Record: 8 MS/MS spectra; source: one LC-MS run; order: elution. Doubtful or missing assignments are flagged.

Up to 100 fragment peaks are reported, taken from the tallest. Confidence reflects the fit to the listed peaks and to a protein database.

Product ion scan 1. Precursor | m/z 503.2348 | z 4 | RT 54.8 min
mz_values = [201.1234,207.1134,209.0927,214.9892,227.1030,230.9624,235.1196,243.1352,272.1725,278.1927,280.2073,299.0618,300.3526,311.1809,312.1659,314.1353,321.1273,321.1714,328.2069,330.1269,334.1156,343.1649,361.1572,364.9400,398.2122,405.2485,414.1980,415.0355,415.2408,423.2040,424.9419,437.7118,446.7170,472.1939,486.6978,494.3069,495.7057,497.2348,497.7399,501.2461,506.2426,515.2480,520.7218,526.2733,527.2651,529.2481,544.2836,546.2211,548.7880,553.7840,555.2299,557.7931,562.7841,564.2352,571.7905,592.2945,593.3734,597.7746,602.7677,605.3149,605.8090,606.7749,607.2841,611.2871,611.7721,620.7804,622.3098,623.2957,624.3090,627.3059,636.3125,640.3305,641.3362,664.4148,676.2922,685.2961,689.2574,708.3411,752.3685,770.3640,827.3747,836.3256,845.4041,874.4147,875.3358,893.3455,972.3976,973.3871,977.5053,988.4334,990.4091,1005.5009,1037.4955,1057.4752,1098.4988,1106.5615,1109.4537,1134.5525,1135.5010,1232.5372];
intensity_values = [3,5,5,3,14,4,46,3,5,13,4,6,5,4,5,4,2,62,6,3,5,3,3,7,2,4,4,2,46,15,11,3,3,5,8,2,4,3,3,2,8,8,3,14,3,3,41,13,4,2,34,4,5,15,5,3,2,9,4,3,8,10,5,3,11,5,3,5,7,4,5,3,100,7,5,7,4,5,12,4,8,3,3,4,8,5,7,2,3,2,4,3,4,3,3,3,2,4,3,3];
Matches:
1) HPS[+79.9663]YR[+6.0201]SEPSLEPESFR[+6.0201] (prob. 55%)
2) HPSYR[+6.0201]S[+79.9663]EPSLEPESFR[+6.0201] (prob. 45%)
Localization is not certain.
Taxon: Homo sapiens
Identified fragments (top candidate): y2 (328.2069), y3 (415.2408), y4 (544.2836), y5 (641.3362), y5^2+ (321.1714), b2 (235.1196), b7^2+ (472.1939), b8^2+ (520.7218), b9^2+ (564.2352), b10^2+ (620.7804), b11^2+ (685.2961), y2-NH3 (311.1809), y3-NH3 (398.2122), y4-H2O (526.2733), y5-NH3 (624.3090), y5-H2O^2+ (312.1659), y6-H2O (752.3685), b7-H3PO4 (845.4041), b7-H3PO4^2+ (423.2040), b9-H2O (1109.4537), b9-H3PO4^2+ (515.2480), b9-H2O^2+ (555.2299), b10-H3PO4^2+ (571.7905), b10-H2O^2+ (611.7721), b11-H3PO4^2+ (636.3125), b11-H2O^2+ (676.2922), internal SL (201.1234), internal EP-H2O (209.0927), internal EP (227.1030), internal LE (243.1352), internal SEP (314.1353)

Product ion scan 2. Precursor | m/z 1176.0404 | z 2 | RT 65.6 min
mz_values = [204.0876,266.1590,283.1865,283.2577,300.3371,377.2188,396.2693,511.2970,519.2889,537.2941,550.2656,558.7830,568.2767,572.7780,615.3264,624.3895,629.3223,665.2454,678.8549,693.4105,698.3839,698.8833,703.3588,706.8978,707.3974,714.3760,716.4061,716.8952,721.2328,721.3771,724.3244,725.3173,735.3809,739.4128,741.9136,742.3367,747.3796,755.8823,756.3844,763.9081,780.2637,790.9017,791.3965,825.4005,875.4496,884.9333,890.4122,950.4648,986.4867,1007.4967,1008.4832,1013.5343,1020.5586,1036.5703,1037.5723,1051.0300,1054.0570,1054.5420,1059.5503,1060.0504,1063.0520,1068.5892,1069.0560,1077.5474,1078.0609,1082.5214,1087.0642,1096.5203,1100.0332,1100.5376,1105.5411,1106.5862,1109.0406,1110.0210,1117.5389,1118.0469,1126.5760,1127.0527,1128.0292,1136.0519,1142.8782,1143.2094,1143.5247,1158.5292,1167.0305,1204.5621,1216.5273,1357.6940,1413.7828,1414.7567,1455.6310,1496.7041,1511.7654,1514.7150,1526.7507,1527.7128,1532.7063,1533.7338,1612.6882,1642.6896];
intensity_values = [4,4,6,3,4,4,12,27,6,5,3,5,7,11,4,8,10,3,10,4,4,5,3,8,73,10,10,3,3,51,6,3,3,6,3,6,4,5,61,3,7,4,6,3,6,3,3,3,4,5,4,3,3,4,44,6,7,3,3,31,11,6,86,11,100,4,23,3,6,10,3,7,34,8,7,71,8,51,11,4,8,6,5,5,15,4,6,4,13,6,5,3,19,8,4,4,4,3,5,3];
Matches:
1) ELAGNTSS[+79.9663]PPLS[+79.9663]PGR[+6.0201]PSPMQR[+6.0201] (prob. 90%)
Molecular formula: C79[13C]12H153N29O37P2S
Taxon: Homo sapiens
Identified fragments: y4 (537.2941), y6 (721.3771), y9 (1037.5723), y10 (1204.5621), y13 (1511.7654), y13^2+ (756.3844), y6-H2O (703.3588), y10-H3PO4 (1106.5862), y13-H3PO4 (1413.7828), y13-H3PO4^2+ (707.3974), y13-H2O^2+ (747.3796), y14-H3PO4^2+ (790.9017), y16-H3PO4^2+ (884.9333), b6-H2O (568.2767), b8-H3PO4 (742.3367), b12-H3PO4 (1216.5273), b15-H2O (1612.6882), p-H3PO4^2+ (1127.0527), p-H2O^2+ (1167.0305), y14-H3PO4^2+ M+1 (791.3965)

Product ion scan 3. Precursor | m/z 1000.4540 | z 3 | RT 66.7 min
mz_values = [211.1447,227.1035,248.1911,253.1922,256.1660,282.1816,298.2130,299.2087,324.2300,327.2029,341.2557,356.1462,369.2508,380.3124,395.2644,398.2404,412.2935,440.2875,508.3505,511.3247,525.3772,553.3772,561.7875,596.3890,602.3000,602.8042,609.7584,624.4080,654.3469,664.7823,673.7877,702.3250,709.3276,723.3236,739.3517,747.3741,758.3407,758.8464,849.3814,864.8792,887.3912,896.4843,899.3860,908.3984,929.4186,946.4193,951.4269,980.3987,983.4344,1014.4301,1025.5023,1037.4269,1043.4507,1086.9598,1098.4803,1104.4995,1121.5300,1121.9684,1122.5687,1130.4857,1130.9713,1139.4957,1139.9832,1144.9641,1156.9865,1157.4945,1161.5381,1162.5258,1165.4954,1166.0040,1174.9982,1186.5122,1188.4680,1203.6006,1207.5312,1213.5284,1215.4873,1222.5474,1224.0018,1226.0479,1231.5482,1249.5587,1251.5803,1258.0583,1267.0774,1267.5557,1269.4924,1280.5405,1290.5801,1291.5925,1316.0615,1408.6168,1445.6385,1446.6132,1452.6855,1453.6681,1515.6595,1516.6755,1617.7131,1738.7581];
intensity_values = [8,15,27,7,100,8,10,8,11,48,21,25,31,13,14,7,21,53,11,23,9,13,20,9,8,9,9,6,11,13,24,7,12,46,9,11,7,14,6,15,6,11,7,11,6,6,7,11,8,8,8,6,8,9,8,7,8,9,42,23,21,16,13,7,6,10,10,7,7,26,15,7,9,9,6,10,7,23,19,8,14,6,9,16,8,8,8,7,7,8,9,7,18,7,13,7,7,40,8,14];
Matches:
1) LAALALASSENSS[+79.9663]STPEEC[+57.0215]EEM[+15.9949]SEK[+4.0251]PK[+4.0251] (prob. 35%)
2) LAALALASSENSSS[+79.9663]TPEEC[+57.0215]EEM[+15.9949]SEK[+4.0251]PK[+4.0251] (prob. 25%)
3) LAALALASS[+79.9663]ENSSSTPEEC[+57.0215]EEM[+15.9949]SEK[+4.0251]PK[+4.0251] (prob. 15%)
4) LAALALASSENSSST[+79.9663]PEEC[+57.0215]EEM[+15.9949]SEK[+4.0251]PK[+4.0251] (prob. 15%)
Localization is not certain.
Taxon: Homo sapiens
Identified fragments (top candidate): y2 (248.1911), y3 (380.3124), y5 (596.3890), y9 (1161.5381), y10 (1290.5801), y12 (1516.6755), y12^2+ (758.8464), y13 (1617.7131), y19^2+ (1144.9641), y20^2+ (1188.4680), y21^2+ (1224.0018), y22^2+ (1280.5405), y23^2+ (1316.0615), b3 (256.1660), b4 (369.2508), b5 (440.2875), b6 (553.3772), b7 (624.4080), y12-CH4SO (1452.6855), y15-H3PO4^2+ (887.3912), y20-H3PO4^2+ (1139.4957), y21-H3PO4^2+ (1174.9982), y21-NH3^2+ (1215.4873), y22-H3PO4^2+ (1231.5482), y23-H3PO4^2+ (1267.0774), a4 (341.2557), a5 (412.2935), a6 (525.3772), internal LAL (298.2130), internal AALA (327.2029), internal PEE (356.1462), y10 M+1 (1291.5925)

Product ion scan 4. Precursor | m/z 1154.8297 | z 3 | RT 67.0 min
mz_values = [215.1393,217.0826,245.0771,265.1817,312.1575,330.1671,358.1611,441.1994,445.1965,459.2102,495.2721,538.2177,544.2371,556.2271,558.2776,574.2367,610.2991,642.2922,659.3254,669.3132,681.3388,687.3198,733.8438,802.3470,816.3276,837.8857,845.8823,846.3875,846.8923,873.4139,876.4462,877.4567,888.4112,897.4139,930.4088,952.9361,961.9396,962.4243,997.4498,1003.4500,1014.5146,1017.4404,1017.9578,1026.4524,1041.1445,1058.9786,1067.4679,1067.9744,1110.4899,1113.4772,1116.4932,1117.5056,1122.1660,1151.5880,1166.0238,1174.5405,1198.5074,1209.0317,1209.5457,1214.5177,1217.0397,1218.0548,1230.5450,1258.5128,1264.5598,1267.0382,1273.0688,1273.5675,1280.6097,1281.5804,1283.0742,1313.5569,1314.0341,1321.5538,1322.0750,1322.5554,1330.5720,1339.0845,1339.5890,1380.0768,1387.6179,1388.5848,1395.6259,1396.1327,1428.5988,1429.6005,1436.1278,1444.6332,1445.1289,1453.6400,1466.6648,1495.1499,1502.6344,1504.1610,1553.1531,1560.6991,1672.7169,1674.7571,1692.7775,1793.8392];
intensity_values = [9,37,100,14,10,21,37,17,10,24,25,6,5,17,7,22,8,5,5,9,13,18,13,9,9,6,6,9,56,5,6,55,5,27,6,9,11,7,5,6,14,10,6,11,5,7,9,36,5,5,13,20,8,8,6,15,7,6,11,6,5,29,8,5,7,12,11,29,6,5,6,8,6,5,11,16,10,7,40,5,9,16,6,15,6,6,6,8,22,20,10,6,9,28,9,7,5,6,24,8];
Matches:
1) DELTDLDQSNVT[+79.9663]EETPEGEEHHPVADTENK[+4.0251] (prob. 85%)
2) DELTDLDQSNVTEET[+79.9663]PEGEEHHPVADTENK[+4.0251] (prob. 10%)
Localization is not certain.
Molecular formula: C138H209[2H]4N38O64P
Taxon: Homo sapiens
Identified fragments (top candidate): y2 (265.1817), y4 (495.2721), y5 (610.2991), y6 (681.3388), y8 (877.4567), y9 (1014.5146), y10 (1151.5880), y11 (1280.6097), y13 (1466.6648), y13^2+ (733.8438), y15 (1692.7775), y15^2+ (846.8923), y16 (1793.8392), y16^2+ (897.4139), y17^2+ (961.9396), y18^2+ (1026.4524), y22^2+ (1267.0382), y24^2+ (1388.5848), y25^2+ (1445.1289), y26^2+ (1502.6344), y27^2+ (1553.1531), b2 (245.0771), b3 (358.1611), b4 (459.2102), b5 (574.2367), b6 (687.3198), b7 (802.3470), b8 (930.4088), b9 (1017.4404), b11 (1230.5450), y15-H2O (1674.7571), y15-H2O^2+ (837.8857), y16-H2O^2+ (888.4112), y17-H2O^2+ (952.9361), y18-NH3^2+ (1017.9578), y19-H3PO4^2+ (1067.9744), y20-H3PO4^2+ (1117.5056), y21-H3PO4^2+ (1174.5405), y21-H2O^2+ (1214.5177), y22-H3PO4^2+ (1218.0548), y22-NH3^2+ (1258.5128), y23-H2O^2+ (1322.0750), y23-NH3^2+ (1322.5554), y24-H3PO4^2+ (1339.5890), y24-NH3^2+ (1380.0768), y25-H3PO4^2+ (1396.1327), y25-H2O^2+ (1436.1278), y26-H3PO4^2+ (1453.6400), y27-H3PO4^2+ (1504.1610), y28-H3PO4^2+ (1560.6991), b4-H2O (441.1994), b5-H2O (556.2271), b6-H2O (669.3132), b10-H2O (1113.4772), b15-H3PO4 (1672.7169), a2 (217.0826), a3 (330.1671), a6 (659.3254), p-H3PO4^3+ (1122.1660), internal LT (215.1393), internal TDLD (445.1965)

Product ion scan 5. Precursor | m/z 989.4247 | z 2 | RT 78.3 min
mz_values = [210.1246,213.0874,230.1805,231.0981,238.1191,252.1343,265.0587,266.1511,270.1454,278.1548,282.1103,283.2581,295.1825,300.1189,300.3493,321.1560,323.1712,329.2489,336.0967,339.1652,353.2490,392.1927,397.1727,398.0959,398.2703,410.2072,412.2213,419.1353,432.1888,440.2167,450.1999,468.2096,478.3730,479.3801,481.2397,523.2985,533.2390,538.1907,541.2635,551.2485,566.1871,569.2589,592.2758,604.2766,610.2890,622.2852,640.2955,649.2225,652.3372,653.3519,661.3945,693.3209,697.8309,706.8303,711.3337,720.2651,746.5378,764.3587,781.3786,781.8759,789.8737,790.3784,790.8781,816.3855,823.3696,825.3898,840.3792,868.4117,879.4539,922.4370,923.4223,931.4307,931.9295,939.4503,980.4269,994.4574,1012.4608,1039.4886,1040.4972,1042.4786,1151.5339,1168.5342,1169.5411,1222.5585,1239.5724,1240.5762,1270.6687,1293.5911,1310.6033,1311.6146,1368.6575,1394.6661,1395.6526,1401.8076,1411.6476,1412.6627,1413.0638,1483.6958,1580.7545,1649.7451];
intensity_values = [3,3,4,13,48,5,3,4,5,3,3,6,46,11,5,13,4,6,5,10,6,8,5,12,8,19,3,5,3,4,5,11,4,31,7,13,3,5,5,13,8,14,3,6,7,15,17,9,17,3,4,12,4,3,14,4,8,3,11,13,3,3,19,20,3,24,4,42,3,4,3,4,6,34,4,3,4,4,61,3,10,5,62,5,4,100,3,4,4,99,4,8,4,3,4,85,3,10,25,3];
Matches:
1) TES[+79.9663]PATAAETASEELDNR[+6.0201] (prob. 99%)
Molecular formula: C69[13C]6H123N22O38P
Taxon: Homo sapiens
Identified fragments: y2 (295.1825), y3 (410.2072), y4 (523.2985), y5 (652.3372), y6 (781.3786), y7 (868.4117), y8 (939.4503), y9 (1040.4972), y10 (1169.5411), y11 (1240.5762), y12 (1311.6146), y13 (1412.6627), y13^2+ (706.8303), y14 (1483.6958), y15 (1580.7545), y15^2+ (790.8781), b2 (231.0981), b3 (398.0959), b5 (566.1871), y2-NH3 (278.1548), y6-NH3 (764.3587), y10-H2O (1151.5339), y11-H2O (1222.5585), y13-H2O^2+ (697.8309), y15-H2O^2+ (781.8759), y16-H3PO4^2+ (825.3898), b2-H2O (213.0874), b3-H3PO4 (300.1189), b4-H3PO4 (397.1727), b5-H3PO4 (468.2096), b6-H3PO4 (569.2589), b6-H2O (649.2225), b7-H3PO4 (640.2955), b7-H2O (720.2651), b8-H3PO4 (711.3337), b9-H3PO4 (840.3792), b11-H3PO4 (1012.4608), a5 (538.1907), p-H2O^2+ (980.4269), internal PAT-H2O (252.1343), internal S[+79.9663]P (265.0587), internal PAT (270.1454), internal S[+79.9663]PA (336.0967), internal PATAA (412.2213), internal PATAAE (541.2635)

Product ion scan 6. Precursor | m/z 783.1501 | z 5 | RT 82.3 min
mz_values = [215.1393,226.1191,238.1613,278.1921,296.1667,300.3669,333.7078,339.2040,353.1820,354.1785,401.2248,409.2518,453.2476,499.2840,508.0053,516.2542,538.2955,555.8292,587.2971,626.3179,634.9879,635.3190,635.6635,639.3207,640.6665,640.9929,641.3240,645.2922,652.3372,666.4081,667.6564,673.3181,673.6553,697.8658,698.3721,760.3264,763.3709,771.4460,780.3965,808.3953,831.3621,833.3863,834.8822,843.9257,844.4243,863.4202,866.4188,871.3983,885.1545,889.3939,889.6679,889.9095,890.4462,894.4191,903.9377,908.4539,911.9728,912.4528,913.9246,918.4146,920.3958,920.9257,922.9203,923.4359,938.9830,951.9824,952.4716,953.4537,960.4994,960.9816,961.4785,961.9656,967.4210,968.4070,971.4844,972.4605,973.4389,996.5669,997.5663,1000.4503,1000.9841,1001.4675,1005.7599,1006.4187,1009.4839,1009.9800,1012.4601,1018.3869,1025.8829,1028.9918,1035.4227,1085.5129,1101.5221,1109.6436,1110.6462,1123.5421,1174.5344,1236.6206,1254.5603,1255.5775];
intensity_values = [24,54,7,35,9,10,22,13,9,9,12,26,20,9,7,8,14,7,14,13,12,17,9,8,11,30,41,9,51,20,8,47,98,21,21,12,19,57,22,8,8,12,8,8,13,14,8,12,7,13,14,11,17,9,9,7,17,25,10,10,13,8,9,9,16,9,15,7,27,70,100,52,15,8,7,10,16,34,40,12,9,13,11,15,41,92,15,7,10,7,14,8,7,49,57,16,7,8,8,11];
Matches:
1) ELNS[+79.9663]NHDGADETSEK[+4.0251]EQQEAIEHIDEVQNEIDR[+6.0201] (prob. 80%)
2) ELNSNHDGADETS[+79.9663]EK[+4.0251]EQQEAIEHIDEVQNEIDR[+6.0201] (prob. 5%)
Localization is not certain.
Taxon: Homo sapiens
Identified fragments (top candidate): y2 (296.1667), y3 (409.2518), y4 (538.2955), y5 (652.3372), y6 (780.3965), y9 (1123.5421), y10 (1236.6206), y14^2+ (843.9257), y15^2+ (908.4539), y6-NH3 (763.3709), b9-H3PO4 (920.3958), b10-H3PO4 (1035.4227), a2 (215.1393), y14^2+ M+1 (844.4243)

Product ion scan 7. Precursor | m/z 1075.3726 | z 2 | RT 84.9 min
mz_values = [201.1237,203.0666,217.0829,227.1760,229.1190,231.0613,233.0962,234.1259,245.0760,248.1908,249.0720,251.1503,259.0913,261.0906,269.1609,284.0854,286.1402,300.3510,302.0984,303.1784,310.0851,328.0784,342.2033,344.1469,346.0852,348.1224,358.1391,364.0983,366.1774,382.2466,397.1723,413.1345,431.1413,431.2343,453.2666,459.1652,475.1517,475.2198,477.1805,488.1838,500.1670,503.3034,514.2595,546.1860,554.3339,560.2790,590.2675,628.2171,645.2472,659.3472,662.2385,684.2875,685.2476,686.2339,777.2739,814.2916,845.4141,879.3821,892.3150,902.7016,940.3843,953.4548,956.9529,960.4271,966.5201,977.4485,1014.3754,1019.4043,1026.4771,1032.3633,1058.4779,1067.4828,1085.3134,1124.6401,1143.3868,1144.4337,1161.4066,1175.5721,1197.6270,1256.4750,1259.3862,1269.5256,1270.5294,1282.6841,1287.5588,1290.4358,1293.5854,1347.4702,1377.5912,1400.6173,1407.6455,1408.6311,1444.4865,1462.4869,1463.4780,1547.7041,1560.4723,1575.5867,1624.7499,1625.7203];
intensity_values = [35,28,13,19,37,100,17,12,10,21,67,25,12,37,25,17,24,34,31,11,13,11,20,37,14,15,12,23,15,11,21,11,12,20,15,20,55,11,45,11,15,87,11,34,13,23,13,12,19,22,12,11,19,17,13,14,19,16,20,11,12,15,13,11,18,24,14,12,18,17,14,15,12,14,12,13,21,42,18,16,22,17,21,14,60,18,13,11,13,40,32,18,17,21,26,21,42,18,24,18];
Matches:
1) MESEGGADDS[+79.9663]AEEGDLLDDD (prob. 99%)
Molecular formula: C79H121N20O46PS
Taxon: Homo sapiens
Identified fragments: y2 (249.0720), y3 (364.0983), y4 (477.1805), y5 (590.2675), b2 (261.0906), b3 (348.1224), b7 (662.2385), b8 (777.2739), b12 (1259.3862), b15 (1560.4723), y2-H2O (231.0613), y3-H2O (346.0852), b11-H3PO4 (1032.3633), b12-H3PO4 (1161.4066), b13-H3PO4 (1290.4358), b14-H3PO4 (1347.4702), b15-H3PO4 (1462.4869), b16-H3PO4 (1575.5867), a2 (233.0962), internal GDL (286.1402), internal ADD (302.0984), internal DLL (342.2033), internal LDD (344.1469), internal EEGD (431.1413), b15-H3PO4 M+1 (1463.4780)

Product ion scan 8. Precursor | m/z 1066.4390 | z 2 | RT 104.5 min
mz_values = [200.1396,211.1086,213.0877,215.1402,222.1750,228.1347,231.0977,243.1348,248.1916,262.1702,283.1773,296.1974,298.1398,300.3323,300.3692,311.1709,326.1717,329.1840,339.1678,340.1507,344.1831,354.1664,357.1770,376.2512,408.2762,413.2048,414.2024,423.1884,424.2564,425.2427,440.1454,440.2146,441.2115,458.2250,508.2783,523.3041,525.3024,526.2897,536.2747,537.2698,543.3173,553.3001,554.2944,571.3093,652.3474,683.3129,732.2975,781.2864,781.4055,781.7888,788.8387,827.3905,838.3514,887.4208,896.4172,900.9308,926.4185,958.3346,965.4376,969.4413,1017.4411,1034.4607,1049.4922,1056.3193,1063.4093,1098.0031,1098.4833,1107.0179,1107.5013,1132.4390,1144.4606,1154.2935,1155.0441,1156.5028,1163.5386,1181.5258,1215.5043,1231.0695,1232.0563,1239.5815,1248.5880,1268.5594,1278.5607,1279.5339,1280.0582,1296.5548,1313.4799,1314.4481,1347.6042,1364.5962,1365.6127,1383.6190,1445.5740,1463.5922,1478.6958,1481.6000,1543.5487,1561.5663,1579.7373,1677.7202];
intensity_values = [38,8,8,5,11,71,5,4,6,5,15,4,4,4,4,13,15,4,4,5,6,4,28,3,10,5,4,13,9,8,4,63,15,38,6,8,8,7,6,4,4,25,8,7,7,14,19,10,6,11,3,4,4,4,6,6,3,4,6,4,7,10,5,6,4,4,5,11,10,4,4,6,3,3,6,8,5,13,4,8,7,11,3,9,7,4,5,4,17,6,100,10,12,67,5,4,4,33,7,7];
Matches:
1) NLETLPSFS[+79.9663]S[+79.9663]DEEDSVAK[+4.0251] (prob. 80%)
2) NLETLPS[+79.9663]FSS[+79.9663]DEEDSVAK[+4.0251] (prob. 20%)
Localization is not certain.
Taxon: Homo sapiens
Identified fragments (top candidate): y2 (222.1750), y4 (408.2762), y5 (523.3041), y6 (652.3474), y8 (896.4172), y9 (1063.4093), y13 (1561.5663), y13^2+ (781.2864), b2 (228.1347), b3 (357.1770), b4 (458.2250), b5 (571.3093), y9-H3PO4 (965.4376), y10-H3PO4 (1132.4390), y13-H3PO4 (1463.5922), y13-H2O (1543.5487), y13-H3PO4^2+ (732.2975), y14-H3PO4^2+ (788.8387), y15-H3PO4 (1677.7202), b2-NH3 (211.1086), b3-H2O (339.1678), b3-NH3 (340.1507), b4-H2O (440.2146), b5-H2O (553.3001), a2 (200.1396), a3 (329.1840), a5 (543.3173), p-H3PO4^2+ (1017.4411), internal ET-H2O (213.0877), internal TL (215.1402), internal ET (231.0977), internal LE (243.1348), internal LET-H2O (326.1717), internal LET (344.1831), y13^2+ M+1 (781.7888)

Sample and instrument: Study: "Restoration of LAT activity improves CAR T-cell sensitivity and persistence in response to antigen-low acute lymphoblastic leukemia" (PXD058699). Material from Homo sapiens was analysed. Sample details: strain: Jurkat (CD22BBz CAR clone) co-incubated with NALM6; material: cells; time: 15 min co-incubation; extract: phosphopeptides (TiO2 and Fe-NTA enrichment); fraction: high pH fraction 6. Enzyme used for proteolysis: trypsin. Fragmentation: HCD; instrument: Q Exactive HF-X.